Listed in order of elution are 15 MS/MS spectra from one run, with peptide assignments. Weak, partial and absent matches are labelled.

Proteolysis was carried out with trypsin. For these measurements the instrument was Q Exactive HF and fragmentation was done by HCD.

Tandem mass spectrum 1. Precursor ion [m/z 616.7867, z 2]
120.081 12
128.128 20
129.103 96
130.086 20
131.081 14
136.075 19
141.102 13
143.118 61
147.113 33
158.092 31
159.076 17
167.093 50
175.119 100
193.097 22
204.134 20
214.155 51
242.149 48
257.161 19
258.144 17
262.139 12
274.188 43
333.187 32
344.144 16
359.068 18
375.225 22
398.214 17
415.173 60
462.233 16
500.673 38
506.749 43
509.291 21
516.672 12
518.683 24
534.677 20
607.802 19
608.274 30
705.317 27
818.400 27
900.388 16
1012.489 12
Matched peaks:
y(1) 175.119
b(3) 415.173
y(8)++ 506.749
y(3) 333.187
y(1)-NH3 158.092
precursor-NH3++ 608.274
y(7) 818.400
y(6) 705.317
a(2) 193.097
imm. Y 136.075
b(7) 900.388
y(4) 462.233
y(8) 1012.489
Sequence: GYH(+57.02)LNEEGTR (90%)
Share of listed intensity explained: 37% | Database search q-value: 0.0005 | Precursor neutral mass: 1231.559 Da

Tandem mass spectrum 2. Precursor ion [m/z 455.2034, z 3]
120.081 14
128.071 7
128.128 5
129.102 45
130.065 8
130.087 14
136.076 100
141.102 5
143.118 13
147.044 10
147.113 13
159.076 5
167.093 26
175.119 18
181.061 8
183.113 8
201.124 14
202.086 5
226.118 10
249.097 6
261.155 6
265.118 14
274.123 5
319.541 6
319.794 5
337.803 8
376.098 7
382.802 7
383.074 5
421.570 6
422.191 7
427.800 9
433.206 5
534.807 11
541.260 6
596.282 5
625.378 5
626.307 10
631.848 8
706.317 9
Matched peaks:
imm. Y 136.076
y(1)-H2O 129.102
a(2) 265.118
y(1)-NH3 130.087
y(1) 147.113
y(5) 706.317
y(6)++ 422.191
y(2) 261.155
y(3) 433.206
Sequence: YEVEHC(+57.02)LD(+57.02)NK (75%); else other (25%)
Precursor neutral mass: 1362.588 Da

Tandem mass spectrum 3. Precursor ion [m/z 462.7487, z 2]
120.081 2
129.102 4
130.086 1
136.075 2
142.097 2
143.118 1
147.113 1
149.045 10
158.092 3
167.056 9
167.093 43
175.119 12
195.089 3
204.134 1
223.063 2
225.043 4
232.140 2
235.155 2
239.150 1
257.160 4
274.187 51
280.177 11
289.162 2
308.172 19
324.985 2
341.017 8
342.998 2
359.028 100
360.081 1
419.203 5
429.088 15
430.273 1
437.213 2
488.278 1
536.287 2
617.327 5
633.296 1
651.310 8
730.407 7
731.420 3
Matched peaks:
y(2) 274.187
a(1) 167.093
b(2) 308.172
y(1) 175.119
a(2) 280.177
b(5) 651.310
y(6) 730.407
b(3)-H2O 419.203
y(5) 617.327
y(2)-NH3 257.160
y(1)-NH3 158.092
b(3) 437.213
b(4) 536.287
b(5)-H2O 633.296
y(4) 488.278
Sequence: H(+57.02)LEVDVR (65%); else (+57.02)-HLEVDVR (25%)
Precursor neutral mass: 923.483 Da

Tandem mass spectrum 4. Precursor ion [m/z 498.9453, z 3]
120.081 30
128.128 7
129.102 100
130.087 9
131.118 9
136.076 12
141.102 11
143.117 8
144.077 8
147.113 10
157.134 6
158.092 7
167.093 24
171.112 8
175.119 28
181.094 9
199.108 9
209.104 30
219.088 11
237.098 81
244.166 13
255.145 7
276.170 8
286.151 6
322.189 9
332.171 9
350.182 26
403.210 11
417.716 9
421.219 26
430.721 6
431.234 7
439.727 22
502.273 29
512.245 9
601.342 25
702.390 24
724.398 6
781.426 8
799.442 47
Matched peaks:
b(2) 237.098
y(7) 799.442
imm. F 120.081
a(2) 209.104
y(4) 502.273
y(1) 175.119
b(3) 350.182
b(4) 421.219
y(5) 601.342
y(6) 702.390
b(4)-H2O 403.210
b(2)-H2O 219.088
b(3)-H2O 332.171
a(3) 322.189
int PT 199.108
y(7)-H2O 781.426
int VA-CO 143.117
int VA 171.112
int FK 276.170
y(1)-NH3 158.092
y(3) 431.234
y(2)-NH3 286.151
Sequence: (+27.99)-AHIAFKPTVAQQR (85%); else other (15%)
Share of listed intensity explained: 62% | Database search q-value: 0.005 | Precursor neutral mass: 1493.814 Da

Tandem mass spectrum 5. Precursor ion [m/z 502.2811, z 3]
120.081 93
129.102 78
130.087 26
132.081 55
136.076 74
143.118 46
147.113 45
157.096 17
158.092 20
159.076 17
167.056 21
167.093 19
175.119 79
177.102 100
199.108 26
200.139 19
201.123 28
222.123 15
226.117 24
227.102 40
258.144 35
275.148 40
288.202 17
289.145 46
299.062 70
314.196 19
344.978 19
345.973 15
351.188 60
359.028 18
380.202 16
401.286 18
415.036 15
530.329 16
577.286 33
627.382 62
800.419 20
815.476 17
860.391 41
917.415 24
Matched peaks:
y(1) 175.119
y(5) 627.382
b(2) 351.188
b(4)++ 289.145
b(4) 577.286
y(1)-NH3 158.092
b(2)-H2O++ 167.093
y(5)++ 314.196
y(3) 401.286
y(2) 288.202
y(4) 530.329
b(6)-H2O++ 380.202
Sequence: RH(+57.02)PELSTPELLR (45%); else (+57.02)-RHPELSTPELLR (30%); else other (25%)
Precursor neutral mass: 1503.821 Da

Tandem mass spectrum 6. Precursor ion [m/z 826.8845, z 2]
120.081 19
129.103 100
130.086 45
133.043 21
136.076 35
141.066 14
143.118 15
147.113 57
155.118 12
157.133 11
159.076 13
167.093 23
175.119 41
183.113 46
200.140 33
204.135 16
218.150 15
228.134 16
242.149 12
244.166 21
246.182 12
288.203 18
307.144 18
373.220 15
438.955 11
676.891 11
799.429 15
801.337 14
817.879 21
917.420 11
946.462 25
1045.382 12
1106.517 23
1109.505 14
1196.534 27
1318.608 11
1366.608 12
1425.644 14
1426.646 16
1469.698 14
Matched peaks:
y(1) 175.119
imm. Y 136.076
a(2) 200.140
y(9) 1196.534
precursor-H2O++ 817.879
y(11) M+1 1426.646
b(2) 228.134
y(3) 373.220
y(11) 1425.644
y(8) 1109.505
Sequence: QVTQSYWD(+57.02)TNPTR (35%); else other (65%)
Precursor neutral mass: 1651.754 Da

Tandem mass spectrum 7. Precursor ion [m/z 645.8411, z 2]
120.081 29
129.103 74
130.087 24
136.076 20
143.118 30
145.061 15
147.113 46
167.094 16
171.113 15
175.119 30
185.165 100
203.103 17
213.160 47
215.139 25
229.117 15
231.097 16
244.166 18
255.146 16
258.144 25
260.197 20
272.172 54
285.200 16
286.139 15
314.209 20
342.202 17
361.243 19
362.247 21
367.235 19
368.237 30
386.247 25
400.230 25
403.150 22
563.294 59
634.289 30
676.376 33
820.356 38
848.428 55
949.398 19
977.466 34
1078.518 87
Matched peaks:
a(2) 185.165
y(8) 1078.518
y(4) 563.294
y(6) 848.428
y(2) 272.172
b(2) 213.160
y(7) 977.466
y(5) 676.376
y(1) 175.119
int LT 215.139
int D(+57.02)I-CO 258.144
y(3) 400.230
b(3) 314.209
imm. Y 136.076
int TE-CO 203.103
y(2)-NH3 255.146
int TE 231.097
int D(+57.02)I 286.139
Sequence: VLTED(+57.02)IYQPR (75%); else other (25%)
Precursor neutral mass: 1289.668 Da

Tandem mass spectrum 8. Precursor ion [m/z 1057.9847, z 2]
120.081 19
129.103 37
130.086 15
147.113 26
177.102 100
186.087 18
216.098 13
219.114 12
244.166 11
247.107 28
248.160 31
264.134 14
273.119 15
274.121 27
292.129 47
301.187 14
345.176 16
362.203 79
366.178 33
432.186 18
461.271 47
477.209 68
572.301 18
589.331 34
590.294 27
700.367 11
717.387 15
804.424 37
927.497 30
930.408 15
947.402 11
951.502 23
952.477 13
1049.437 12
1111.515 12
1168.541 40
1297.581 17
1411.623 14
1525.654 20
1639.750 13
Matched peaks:
a(1) 177.102
y(3) 362.203
b(4) 477.209
b(2) 292.129
y(4) 461.271
y(10) 1168.541
y(1)-H2O 129.103
y(7) 804.424
y(5) 589.331
y(2) 248.160
b(2)-H2O 274.121
b(5) 590.294
y(1) 147.113
imm. F 120.081
y(5)-NH3 572.301
int GQ 186.087
y(11) 1297.581
y(3)-NH3 345.176
y(6) 717.387
int SGQ 273.119
y(1)-NH3 130.086
a(2) 264.134
y(12) 1411.623
int SQ 216.098
y(9) 1111.515
y(6)-NH3 700.367
Sequence: (+57.02)-FSGQLNNEGC(+57.02)FSQQVNTK (65%); else other (35%)
Precursor neutral mass: 2113.955 Da

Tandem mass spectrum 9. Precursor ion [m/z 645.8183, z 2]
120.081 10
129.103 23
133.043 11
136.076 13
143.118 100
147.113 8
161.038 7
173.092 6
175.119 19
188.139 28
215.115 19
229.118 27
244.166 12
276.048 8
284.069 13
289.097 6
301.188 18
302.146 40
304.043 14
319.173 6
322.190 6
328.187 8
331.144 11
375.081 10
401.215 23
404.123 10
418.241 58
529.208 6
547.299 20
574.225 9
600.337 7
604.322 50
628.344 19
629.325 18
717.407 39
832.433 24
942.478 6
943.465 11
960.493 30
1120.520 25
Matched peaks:
a(1) 143.118
y(6) 604.322
y(7) 717.407
y(9) 960.493
int DL 229.118
y(10) 1120.520
y(8) 832.433
y(5) 547.299
y(1) 175.119
b(2) 331.144
y(9)-NH3 943.465
imm. C(cam) 133.043
imm. F 120.081
int C(+57.02)QD 404.123
b(4) 574.225
y(9)-H2O 942.478
int C(+57.02)Q 289.097
y(2) 322.190
Sequence: (+57.02)-LC(+57.02)QDLGPGAFR (85%); else other (15%)
Share of listed intensity explained: 53% | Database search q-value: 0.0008 | Precursor neutral mass: 1289.622 Da

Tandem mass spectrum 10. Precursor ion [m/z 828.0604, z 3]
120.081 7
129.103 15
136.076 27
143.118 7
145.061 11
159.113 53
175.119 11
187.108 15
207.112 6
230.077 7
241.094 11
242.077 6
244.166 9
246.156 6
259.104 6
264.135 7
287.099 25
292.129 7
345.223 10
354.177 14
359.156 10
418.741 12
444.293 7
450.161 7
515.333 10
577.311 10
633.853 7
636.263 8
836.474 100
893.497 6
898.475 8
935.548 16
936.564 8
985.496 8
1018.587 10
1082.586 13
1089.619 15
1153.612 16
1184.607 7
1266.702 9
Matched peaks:
y(8) 836.474
a(2) 159.113
imm. Y 136.076
int D(+57.02)N 287.099
y(9) 935.548
y(11) 1153.612
b(2) 187.108
y(11)-CH4SO 1089.619
y(10) 1082.586
y(8)++ 418.741
y(1) 175.119
b(3) 359.156
y(5) 515.333
y(11)++ 577.311
y(3) 345.223
y(12) 1266.702
b(5) 636.263
int D(+57.02)NY 450.161
int YQ 292.129
y(12)++ 633.853
int YQ-CO 264.135
y(4) 444.293
y(2) 246.156
int D(+57.02)N-CO 259.104
Sequence: SVD(+57.02)NYQEC(+57.02)YLAM(+15.99)VPSHAVVAR (55%); else (+57.02)-SVDNYQEC(+57.02)YLAM(+15.99)VPSHAVVAR (15%); else other (30%)
Precursor neutral mass: 2481.159 Da

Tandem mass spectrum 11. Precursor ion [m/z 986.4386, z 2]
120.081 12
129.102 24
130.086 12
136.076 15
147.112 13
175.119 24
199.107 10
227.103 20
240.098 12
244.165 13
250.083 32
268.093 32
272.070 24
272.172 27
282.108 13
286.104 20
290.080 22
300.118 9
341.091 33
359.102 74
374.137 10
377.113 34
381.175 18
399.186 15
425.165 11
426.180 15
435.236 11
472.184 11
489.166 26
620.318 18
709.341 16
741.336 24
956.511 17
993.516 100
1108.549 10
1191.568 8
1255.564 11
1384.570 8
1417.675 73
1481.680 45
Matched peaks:
y(8) 993.516
b(3)-H2O 359.102
y(12)-CH4SO 1417.675
y(12) 1481.680
b(3) 377.113
y(2) 272.172
int PEM(+15.99)D 489.166
b(2)-H2O 272.070
y(12)++ 741.336
y(1) 175.119
b(2) 290.080
int PE 227.103
y(5) 620.318
y(12)-CH4SO++ 709.341
imm. Y 136.076
y(10) 1255.564
b(4)-H2O 472.184
y(3) 435.236
int PEM(+15.99) 374.137
int PE-CO 199.107
y(9) 1108.549
Sequence: EC(+57.02)SIPEM(+15.99)DPYLNAYPR at M+1 (99%)
Share of listed intensity explained: 66% | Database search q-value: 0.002 | Precursor neutral mass: 1970.863 Da (M+1 peak)

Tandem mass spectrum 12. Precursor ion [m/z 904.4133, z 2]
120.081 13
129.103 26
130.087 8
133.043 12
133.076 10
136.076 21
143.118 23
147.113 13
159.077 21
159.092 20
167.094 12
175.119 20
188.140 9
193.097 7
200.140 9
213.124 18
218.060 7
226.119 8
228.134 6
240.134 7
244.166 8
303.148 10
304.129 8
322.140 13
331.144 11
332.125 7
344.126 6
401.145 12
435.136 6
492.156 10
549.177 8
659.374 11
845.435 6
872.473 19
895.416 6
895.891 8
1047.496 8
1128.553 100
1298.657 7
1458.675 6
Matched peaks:
y(10) 1128.553
imm. Y 136.076
a(1) 159.077
y(1) 175.119
a(2) 322.140
imm. C(cam) 133.043
y(5) 659.374
int C(+57.02)GI 331.144
b(3)-H2O 492.156
b(4)-H2O 549.177
precursor-NH3++ 895.891
y(12) 1298.657
int C(+57.02)G 218.060
b(2)-H2O 332.125
y(7) 845.435
precursor-H2O++ 895.416
y(13) 1458.675
Sequence: E(+57.02)YC(+57.02)GIPGEADEELLR (30%); else (+57.02)-EYC(+57.02)GIPGEADEELLR (5%); else other (65%)
Precursor neutral mass: 1806.812 Da

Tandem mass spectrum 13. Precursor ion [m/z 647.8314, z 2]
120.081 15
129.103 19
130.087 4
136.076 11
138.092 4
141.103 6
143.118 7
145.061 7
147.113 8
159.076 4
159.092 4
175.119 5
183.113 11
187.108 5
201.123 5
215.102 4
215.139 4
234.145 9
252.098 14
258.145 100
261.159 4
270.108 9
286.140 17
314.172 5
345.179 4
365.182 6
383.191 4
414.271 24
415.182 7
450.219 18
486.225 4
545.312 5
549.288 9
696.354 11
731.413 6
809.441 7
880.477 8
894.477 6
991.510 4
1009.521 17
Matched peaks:
a(2) 258.145
y(1)-H2O 129.103
y(4) 450.219
y(9) 1009.521
b(2) 286.140
imm. F 120.081
y(6) 696.354
y(5) 549.288
y(2) 234.145
y(8) 880.477
y(1) 147.113
b(3) 415.182
a(1) 145.061
y(7) 809.441
int IEA 314.172
int VS 187.108
y(1)-NH3 130.087
y(3)-H2O 345.179
int LF 261.159
y(9)-H2O 991.510
Sequence: D(+57.02)IEALFVSESK (45%); else (+57.02)-DIEALFVSESK (25%); else other (30%)
Precursor neutral mass: 1293.648 Da

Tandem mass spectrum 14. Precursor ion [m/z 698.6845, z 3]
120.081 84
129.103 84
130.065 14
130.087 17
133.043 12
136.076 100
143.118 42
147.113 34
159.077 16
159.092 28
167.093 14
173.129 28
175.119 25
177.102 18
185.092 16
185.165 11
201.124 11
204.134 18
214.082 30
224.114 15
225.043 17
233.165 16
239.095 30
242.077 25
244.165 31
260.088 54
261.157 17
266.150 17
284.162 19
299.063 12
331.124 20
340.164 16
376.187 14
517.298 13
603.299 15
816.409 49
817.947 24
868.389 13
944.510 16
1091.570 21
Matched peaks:
y(1)-H2O 129.103
imm. F 120.081
b(2) 260.088
y(7) 816.409
y(1) 147.113
b(2)-H2O 242.077
y(14)++ 817.947
y(9) 1091.570
b(3) 331.124
int PSV 284.162
int PSV-H2O 266.150
y(1)-NH3 130.087
y(8) 944.510
y(4) 517.298
Sequence: (+57.02)-SDAEPSVFLFKPSDEQLK (30%); else SD(+57.02)AEPSVFLFKPSDEQLK (10%); else other (60%)
Precursor neutral mass: 2093.032 Da

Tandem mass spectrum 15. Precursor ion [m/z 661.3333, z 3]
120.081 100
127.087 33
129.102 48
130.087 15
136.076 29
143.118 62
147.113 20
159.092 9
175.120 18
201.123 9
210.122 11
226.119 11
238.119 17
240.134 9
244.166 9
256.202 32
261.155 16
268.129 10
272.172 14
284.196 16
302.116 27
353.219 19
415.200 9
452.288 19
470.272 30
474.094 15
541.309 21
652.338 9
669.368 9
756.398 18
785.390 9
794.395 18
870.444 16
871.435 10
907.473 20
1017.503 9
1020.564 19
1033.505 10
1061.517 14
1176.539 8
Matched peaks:
imm. F 120.081
a(1) 143.118
a(2) 256.202
y(4) 470.272
y(5) 541.309
b(4)-H2O 452.288
b(3)-H2O 353.219
y(7) 756.398
y(1) 175.120
y(8) 870.444
b(2) 284.196
y(2) 272.172
y(6)-NH3 652.338
int IS 201.123
y(6) 669.368
y(9) 1017.503
Sequence: (+57.02)-IISVTC(+57.02)SFFNSQAPTPR (70%); else other (30%)
Precursor neutral mass: 1980.978 Da